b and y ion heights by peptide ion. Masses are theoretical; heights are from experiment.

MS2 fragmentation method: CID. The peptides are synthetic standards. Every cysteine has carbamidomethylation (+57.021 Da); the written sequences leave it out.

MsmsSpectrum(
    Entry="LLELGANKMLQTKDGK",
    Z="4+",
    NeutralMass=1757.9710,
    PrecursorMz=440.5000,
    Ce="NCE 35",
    moz=[147.113,149.757,183.439,204.134,224.132,226.126,227.175,274.656,307.501,319.161,338.685,350.199,356.218,388.213,395.227,420.253,430.899,447.256,460.747,468.594,469.302,524.795,526.324,538.296,542.315,548.304,549.303,581.816,597.361,606.344,617.335,645.845,656.868,676.362,702.387,711.404,766.909,778.429,789.446,823.451,839.499,920.487,970.539,1048.582,1083.623,1162.625,1211.682,1312.729],
    RelativeIntensity=[1,1,1,17,1,1,25,1,1,1,1,1,4,1,3,1,13,1,2,22,10,1,1,2,1,4,100,3,1,1,2,28,24,1,9,1,1,1,1,1,1,1,1,1,1,1,1,1],
    ion=["y1","y4^3","y5^3","y2","y4^2","y6^3","b2","y5^2","y8^3","y3","y6^2","y9^3","b3","y10^3","y7^2","b8^2","y12^3","y4","y8^2","y13^3","b4","y9^2","b5","b15^3","b10^2","y5","y15^3","y10^2","b6","b11^2","y11^2","y12^2","b12^2","y6","y13^2","b7","y14^2","b14^2","y7","y15^2","b8","y8","b9","y9","b10","y10","b11","b12"]
)

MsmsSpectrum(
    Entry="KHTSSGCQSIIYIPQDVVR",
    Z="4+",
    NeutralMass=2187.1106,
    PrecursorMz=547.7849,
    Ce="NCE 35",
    moz=[175.119,181.096,187.132,200.103,244.645,253.447,266.161,271.140,274.187,308.674,325.143,357.201,367.209,373.256,379.666,400.533,413.743,443.695,454.241,454.887,487.211,488.283,492.582,541.273,551.816,600.296,605.961,608.358,616.341,651.874,672.007,681.827,687.346,713.394,738.369,758.325,786.896,824.430,826.478,850.925,867.946,886.384,908.438,911.462,973.416,989.541,1030.515,1086.500,1102.625,1199.584,1475.731],
    RelativeIntensity=[1,1,1,1,1,1,1,1,1,1,1,100,1,2,1,1,5,1,1,23,1,8,39,1,1,17,2,1,5,1,1,100,1,60,90,1,1,1,1,1,1,1,1,1,1,1,1,1,1,1,1],
    ion=["y1","b5^3","y3^2","b6^3","y4^2","b7^3","b2","b5^2","y2","y5^2","b9^3","y6^2","b3","y3","b7^2","b11^3","y7^2","b8^2","b4","b12^3","b9^2","y4","b13^3","b5","y9^2","b11^2","b16^3","y10^2","y5","y11^2","b18^3","b12^2","y18^3","y6","b13^2","b7","b14^2","y14^2","y7","b15^2","y15^2","b8","b16^2","y16^2","b9","y8","y18^2","b10","y9","b11","b13"]
)

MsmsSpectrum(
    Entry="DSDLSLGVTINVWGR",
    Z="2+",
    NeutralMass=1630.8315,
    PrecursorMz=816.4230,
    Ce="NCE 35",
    moz=[232.140,318.093,418.220,423.235,431.177,501.280,517.288,518.209,601.338,631.293,631.331,688.315,715.394,744.415,758.910,787.383,845.463,888.431,944.531,1001.515,1001.553,1114.637,1115.558,1201.669,1214.626,1314.753,1400.706,1429.780,1457.727],
    RelativeIntensity=[4,7,36,2,7,7,12,35,8,67,67,25,14,43,9,65,100,18,25,90,90,25,20,17,29,5,17,2,8],
    ion=["y2","b3","y3","y7^2","b4","y9^2","y4","b5","y11^2","b6","y5","b7","y13^2","y6","y14^2","b8","y7","b9","y8","b10","y9","y10","b11","y11","b12","y12","b13","y13","b14"]
)

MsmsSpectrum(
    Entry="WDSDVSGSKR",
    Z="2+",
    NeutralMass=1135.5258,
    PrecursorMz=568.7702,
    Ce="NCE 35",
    moz=[175.119,267.653,302.114,303.214,317.188,374.701,389.146,390.246,418.217,447.267,475.731,481.714,504.173,534.299,603.241,633.368,690.273,747.294,748.395,834.326,835.427,950.454,962.421],
    RelativeIntensity=[5,1,16,4,5,1,6,4,100,17,21,1,16,53,8,34,1,1,13,1,58,11,8],
    ion=["y1","y5^2","b2","y2","y6^2","y7^2","b3","y3","y8^2","y4","y9^2","b9^2","b4","y5","b5","y6","b6","b7","y7","b8","y8","y9","b9"]
)

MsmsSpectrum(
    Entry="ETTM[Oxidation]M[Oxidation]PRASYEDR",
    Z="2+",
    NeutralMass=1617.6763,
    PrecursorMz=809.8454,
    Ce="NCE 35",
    moz=[290.146,440.189,570.759,582.252,626.216,669.284,694.800,722.790,723.269,740.321,879.370,950.407,1329.545,1444.572],
    RelativeIntensity=[76,13,41,22,62,31,46,48,23,79,34,79,100,73],
    ion=["y2","b7^2","y9^2","y4","b5","y5","y11^2","b12^2","b6","y6","b7","b8","b11","b12"]
)

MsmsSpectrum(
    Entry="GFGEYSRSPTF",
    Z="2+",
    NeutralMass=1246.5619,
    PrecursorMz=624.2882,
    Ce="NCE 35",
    moz=[205.097,262.119,267.134,304.164,347.680,364.187,391.161,429.211,451.219,491.225,522.243,541.749,554.225,595.777,607.320,641.257,694.352,797.358,857.415,884.390,981.442,986.458,1043.479,1082.490],
    RelativeIntensity=[5,5,4,1,1,24,17,3,24,13,30,100,17,9,26,4,44,35,69,46,1,6,18,15],
    ion=["b2","b3","y2","y5^2","y6^2","y3","b4","y7^2","y4","b9^2","y9^2","b10^2","b5","y10^2","y5","b6","y6","b7","y7","b8","b9","y8","y9","b10"]
)

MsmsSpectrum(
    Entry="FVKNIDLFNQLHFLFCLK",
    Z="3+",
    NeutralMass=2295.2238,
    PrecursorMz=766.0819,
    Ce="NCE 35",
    moz=[245.145,247.144,260.197,284.152,359.200,375.239,414.228,420.228,482.757,489.276,489.282,539.299,546.298,567.296,602.366,603.329,610.327,660.350,666.869,680.380,717.393,733.884,735.399,790.426,808.933,827.448,830.477,847.940,865.475,904.482,939.009,961.503,964.507,977.545,1019.024,1025.551,1075.566,1077.591,1091.588,1205.650,1219.647,1319.693,1332.731,1466.761,1469.790,1579.845,1694.872,1729.942],
    RelativeIntensity=[1,2,2,1,3,3,1,6,8,8,8,5,3,10,12,9,8,12,9,15,24,10,15,32,4,23,5,49,5,35,3,100,24,4,11,54,10,8,2,3,2,3,3,1,1,1,1,1],
    ion=["b4^2","b2","y2","y4^2","b6^2","b3","y6^2","y3","y7^2","b8^2","b4","y8^2","b9^2","y4","b5","y9^2","b10^2","y10^2","b11^2","y5","b6","y11^2","b12^2","y12^2","b13^2","y6","b7","y13^2","b14^2","y14^2","b15^2","y15^2","y7","b8","b16^2","y16^2","b17^2","y8","b9","y9","b10","y10","b11","y11","b12","y12","y13","b14"]
)

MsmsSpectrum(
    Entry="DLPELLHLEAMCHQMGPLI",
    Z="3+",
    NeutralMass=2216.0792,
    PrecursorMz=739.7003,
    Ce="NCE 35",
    moz=[229.118,245.186,326.171,342.239,399.260,455.214,466.266,478.228,530.301,543.748,566.306,568.298,579.267,643.788,658.359,681.382,700.330,711.841,768.860,780.371,795.418,818.441,825.402,844.400,909.920,931.525,938.431,946.465,955.449,986.958,994.991,1043.500,1051.533,1060.567,1086.489,1131.604,1157.526,1262.645,1286.569,1422.676],
    RelativeIntensity=[1,1,1,4,10,1,1,2,3,3,2,2,2,2,21,4,2,8,1,2,2,1,2,6,70,1,76,2,2,4,20,100,1,1,1,1,1,1,1,1],
    ion=["b2","y2","b3","y3","y4","b4","b8^2","y8^2","y5","y9^2","b10^2","b5","y10^2","y11^2","y6","b6","y12^2","b12^2","y13^2","b13^2","y7","b7","y14^2","b14^2","b15^2","b8","b16^2","y16^2","y8","b17^2","y17^2","b18^2","y18^2","b9","y9","b10","y10","b11","y11","b12"]
)

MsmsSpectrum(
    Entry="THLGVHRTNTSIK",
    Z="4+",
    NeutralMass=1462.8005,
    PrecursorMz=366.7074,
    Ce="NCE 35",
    moz=[120.061,147.113,174.118,176.603,205.113,215.787,224.642,239.114,254.648,260.197,267.821,273.828,281.663,301.503,319.514,323.177,339.518,347.229,371.544,373.200,401.228,402.211,448.277,454.925,478.767,508.288,508.773,528.301,556.812,559.297,562.320,602.813,613.354,645.347,659.355,663.367,801.448,819.468,902.495],
    RelativeIntensity=[1,15,1,1,1,1,2,31,1,4,4,1,1,2,44,7,7,26,11,10,2,24,3,100,37,13,13,8,14,8,2,20,2,1,1,2,1,1,1],
    ion=["b2^2","y1","y3^2","b3^2","b4^2","b6^3","y4^2","b2","b5^2","y2","b7^3","y7^3","y5^2","b8^3","y8^3","b6^2","b9^3","y3","y10^3","b10^3","b7^2","b11^3","y4","y12^3","y8^2","b5","b9^2","y9^2","y10^2","b10^2","y5","b11^2","y11^2","b6","b12^2","y6","b7","y7","b8"]
)

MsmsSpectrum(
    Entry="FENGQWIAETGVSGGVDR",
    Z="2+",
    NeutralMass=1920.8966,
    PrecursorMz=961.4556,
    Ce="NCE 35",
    moz=[277.118,290.146,389.214,391.161,424.217,446.236,448.183,488.738,503.257,524.257,576.241,590.289,689.358,737.868,746.379,762.321,766.379,823.400,847.427,875.405,887.921,946.442,976.469,1047.506,1075.484,1160.591,1176.532,1233.553,1332.622,1346.670,1419.654,1474.729,1476.675,1531.750,1533.697,1632.765,1645.793,1747.792,1774.835],
    RelativeIntensity=[1,1,1,1,1,3,1,1,12,1,4,40,9,1,34,9,1,9,46,18,4,12,36,100,13,42,11,3,18,33,7,3,2,5,1,3,1,5,1],
    ion=["b2","y2","y3","b3","y9^2","y4","b4","y10^2","y5","y11^2","b5","y6","y7","y14^2","y8","b6","y15^2","y16^2","y9","b7","y17^2","b8","y10","y11","b9","y12","b10","b11","b12","y13","b13","y14","b14","y15","b15","b16","y16","b17","y17"]
)

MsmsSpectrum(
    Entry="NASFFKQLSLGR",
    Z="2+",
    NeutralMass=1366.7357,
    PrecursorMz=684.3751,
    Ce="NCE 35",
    moz=[232.140,273.119,337.203,345.224,348.179,401.251,412.208,420.188,432.257,474.785,512.267,545.341,548.319,567.256,591.835,597.319,627.354,673.399,695.351,801.494,823.410,936.494,948.562,1023.526,1095.631,1136.610,1182.663,1193.631,1253.700],
    RelativeIntensity=[6,4,1,8,1,4,1,3,37,9,1,44,26,9,100,3,30,69,2,65,12,13,75,5,29,5,21,4,1],
    ion=["y2","b3","y6^2","y3","b6^2","y7^2","b7^2","b4","y4","y8^2","b9^2","y5","y9^2","b5","y10^2","b11^2","y11^2","y6","b6","y7","b7","b8","y8","b9","y9","b10","y10","b11","y11"]
)

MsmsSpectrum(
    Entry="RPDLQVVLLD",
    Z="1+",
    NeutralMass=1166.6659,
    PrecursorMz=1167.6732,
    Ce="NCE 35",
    moz=[369.188,459.281,482.272,558.350,610.331,709.399,799.492,808.468,914.519,921.552,1011.572,1034.636],
    RelativeIntensity=[14,1,4,1,6,9,1,13,1,31,1,100],
    ion=["b3","y4","b4","y5","b5","b6","y7","b7","y8","b8","y9","b9"]
)

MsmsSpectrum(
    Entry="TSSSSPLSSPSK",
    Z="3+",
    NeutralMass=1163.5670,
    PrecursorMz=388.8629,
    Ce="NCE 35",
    moz=[117.576,147.113,166.102,189.087,209.618,234.145,253.134,276.119,309.676,331.198,358.203,401.719,418.230,445.235,450.183,488.751,505.262,532.267,547.236,618.346,660.320,715.398,747.352,802.430,834.384],
    RelativeIntensity=[1,4,1,86,1,2,4,2,35,46,47,5,11,5,14,41,100,8,24,11,3,3,1,1,1],
    ion=["y2^2","y1","y3^2","b2","y4^2","y2","y5^2","b3","y6^2","y3","y7^2","y8^2","y4","y9^2","b5","y10^2","y5","y11^2","b6","y6","b7","y7","b8","y8","b9"]
)